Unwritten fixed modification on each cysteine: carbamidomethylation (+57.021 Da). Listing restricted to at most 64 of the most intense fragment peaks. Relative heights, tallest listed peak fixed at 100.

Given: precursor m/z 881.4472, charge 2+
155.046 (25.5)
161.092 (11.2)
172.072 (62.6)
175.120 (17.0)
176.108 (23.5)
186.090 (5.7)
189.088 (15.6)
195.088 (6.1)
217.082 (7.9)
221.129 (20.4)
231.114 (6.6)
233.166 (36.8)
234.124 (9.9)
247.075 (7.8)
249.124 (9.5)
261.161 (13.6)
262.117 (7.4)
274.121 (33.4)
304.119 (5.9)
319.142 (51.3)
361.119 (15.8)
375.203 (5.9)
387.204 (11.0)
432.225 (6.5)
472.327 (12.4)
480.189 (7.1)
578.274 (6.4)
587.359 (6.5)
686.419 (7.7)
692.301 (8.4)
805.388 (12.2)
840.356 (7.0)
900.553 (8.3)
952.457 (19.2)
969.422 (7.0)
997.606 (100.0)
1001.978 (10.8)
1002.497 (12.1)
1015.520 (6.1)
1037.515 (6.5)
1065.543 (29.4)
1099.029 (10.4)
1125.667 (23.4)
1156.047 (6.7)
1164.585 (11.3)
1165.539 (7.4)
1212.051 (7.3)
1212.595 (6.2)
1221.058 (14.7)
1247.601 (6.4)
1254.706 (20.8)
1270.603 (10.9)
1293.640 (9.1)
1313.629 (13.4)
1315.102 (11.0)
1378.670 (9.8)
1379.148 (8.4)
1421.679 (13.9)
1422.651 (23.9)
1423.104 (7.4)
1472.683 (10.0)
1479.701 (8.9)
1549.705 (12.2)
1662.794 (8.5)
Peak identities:
| m/z | ion |
|---|---|
| 175.120 | y1 +R |
| 472.327 | y4 +ILA |
| 587.359 | y5 +D |
| 686.419 | y6 +V |
| 900.553 | y8 +TL |
| 997.606 | y9 +P |
| 1125.667 | y10 +Q |
| 1254.706 | y11 +E |
| 247.075 | b2 +MD |
| 361.119 | b3 +N |
Best match: MDNFEQPTLVDILAR
ID confidence: high, 99%
Other candidates: none close
Elemental formula: C77H124N20O25S; Theoretical neutral mass: 1760.8767 Da; Share of listed intensity explained: 23%; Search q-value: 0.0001; Stretches of unproven order: M1-D2, T8-L9, I12-A14

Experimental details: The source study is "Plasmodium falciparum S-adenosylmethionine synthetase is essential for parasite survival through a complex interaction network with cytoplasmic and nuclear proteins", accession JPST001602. Sample conditions: organism: Plasmodium falciparum; strain: NF54; extract: streptavidin pull-down of biotinylated proteins; method: nanoLC-MS/MS Orbitrap Exploris 480 DDA positive mode. Digestion protease: trypsin. Precursor fragmentation: HCD.